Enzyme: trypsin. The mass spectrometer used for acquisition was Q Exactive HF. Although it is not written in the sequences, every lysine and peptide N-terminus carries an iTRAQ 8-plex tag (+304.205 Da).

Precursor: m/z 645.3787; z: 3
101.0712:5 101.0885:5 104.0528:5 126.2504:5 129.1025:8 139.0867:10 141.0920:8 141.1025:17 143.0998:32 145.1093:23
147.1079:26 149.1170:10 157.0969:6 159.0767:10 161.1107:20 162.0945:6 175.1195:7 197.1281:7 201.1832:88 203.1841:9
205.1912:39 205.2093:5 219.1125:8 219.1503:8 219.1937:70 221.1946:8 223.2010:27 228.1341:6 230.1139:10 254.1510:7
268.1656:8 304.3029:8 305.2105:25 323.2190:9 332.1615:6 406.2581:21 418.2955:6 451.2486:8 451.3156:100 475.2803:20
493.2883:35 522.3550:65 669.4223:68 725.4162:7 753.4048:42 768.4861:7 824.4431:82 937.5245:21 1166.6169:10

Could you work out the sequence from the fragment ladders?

Precursor at m/z 645.3787 and 3+, hence neutral mass 1933.114 Da.

Reading from the C-terminal end, the y series starts at water plus a proton (19.018):
y1 451.3156: +432.2978 = K(+304.21)
y2 522.3550: +71.0394 = A
y3 669.4223: +147.0673 = F
y4 768.4861: +99.0638 = V
Last y -> MH+ (whole peptide): 1165.64 = a gap (residues unknown)

b fragments, read from the N-terminus, starting with one proton (1.007):
b1 406.2581: +405.2508 = T with the terminal +304.21
b2 493.2883: +87.0302 = S
b4 753.4048: +260.1165 = a gap that could be L/I + M(+15.99), or P + Y
b5 824.4431: +71.0383 = A
b6 937.5245: +113.0814 = L/I
b(n) 1166.6169: +229.0924 = a gap that could be Q + T

Together the steps give TS{260.1165}AL{229.0924}VFAK, with each open stretch written as its mass. Mass does not tell L from I, so L stands for either.

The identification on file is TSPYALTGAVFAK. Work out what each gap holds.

260.1165 Da is PY, whose residues add up to 260.116.
229.0924 Da is TGA, whose residues add up to 229.106.
Whole peptide: calculated 1933.113 Da, measured 1933.114.

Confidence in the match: 0.99
Marked peaks: 451.3156 is y1, 522.3550 is y2, 669.4223 is y3, 768.4861 is y4, 406.2581 is b1, 493.2883 is b2, 753.4048 is b4, 824.4431 is b5, 937.5245 is b6, 1166.6169 is b9, 475.2803 is b2-H2O, 159.0767 is int(TG), 219.1125 is int(FA), 228.1341 is int(GAV), 230.1139 is int(TGA), 332.1615 is int(PYA), 305.2105 is tag ion